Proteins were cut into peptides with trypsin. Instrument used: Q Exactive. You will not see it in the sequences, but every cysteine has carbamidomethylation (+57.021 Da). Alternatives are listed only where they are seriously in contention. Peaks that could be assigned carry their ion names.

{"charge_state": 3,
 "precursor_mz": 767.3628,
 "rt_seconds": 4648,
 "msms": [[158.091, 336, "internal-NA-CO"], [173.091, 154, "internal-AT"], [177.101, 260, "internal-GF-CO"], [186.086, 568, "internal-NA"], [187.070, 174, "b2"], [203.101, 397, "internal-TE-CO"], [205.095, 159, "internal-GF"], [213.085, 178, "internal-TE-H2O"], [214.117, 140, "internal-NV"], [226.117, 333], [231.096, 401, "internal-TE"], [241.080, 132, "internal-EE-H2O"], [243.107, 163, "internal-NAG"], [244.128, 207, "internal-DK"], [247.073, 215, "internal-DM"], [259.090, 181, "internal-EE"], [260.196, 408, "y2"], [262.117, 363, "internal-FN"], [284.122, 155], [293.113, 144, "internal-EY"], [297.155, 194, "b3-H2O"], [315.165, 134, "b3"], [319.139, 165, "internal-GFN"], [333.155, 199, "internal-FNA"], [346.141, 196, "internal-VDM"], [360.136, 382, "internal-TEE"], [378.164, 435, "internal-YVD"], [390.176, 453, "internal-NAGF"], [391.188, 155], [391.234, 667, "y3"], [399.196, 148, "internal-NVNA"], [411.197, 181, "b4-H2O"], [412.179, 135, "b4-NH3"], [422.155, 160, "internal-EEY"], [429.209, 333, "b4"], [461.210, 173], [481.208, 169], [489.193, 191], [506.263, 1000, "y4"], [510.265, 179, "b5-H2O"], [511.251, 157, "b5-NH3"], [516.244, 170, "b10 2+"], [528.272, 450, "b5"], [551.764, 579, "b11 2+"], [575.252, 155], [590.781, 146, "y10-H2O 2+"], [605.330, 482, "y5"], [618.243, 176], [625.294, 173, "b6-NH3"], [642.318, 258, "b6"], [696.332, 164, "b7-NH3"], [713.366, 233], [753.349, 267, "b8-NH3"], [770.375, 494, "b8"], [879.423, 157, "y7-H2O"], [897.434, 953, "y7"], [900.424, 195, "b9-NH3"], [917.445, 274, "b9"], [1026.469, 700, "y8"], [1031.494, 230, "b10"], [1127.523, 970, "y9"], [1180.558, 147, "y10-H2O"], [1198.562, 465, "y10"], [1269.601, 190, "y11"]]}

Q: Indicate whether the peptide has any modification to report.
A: No, there is none to report.

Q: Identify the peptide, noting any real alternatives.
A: ADKNVNAGFNAATEEYVDMIK
Probability correct: 0.99
Alternatives: none found

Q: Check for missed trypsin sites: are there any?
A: Missed cleavage count: 1; located after K3.

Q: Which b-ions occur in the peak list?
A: b2, b3, b4, b5, b6, b8, b9, b10 and b11.

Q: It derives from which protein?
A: Chaperonin GroEL (groEL, A0A0K2G9S5), residues 469 to 489.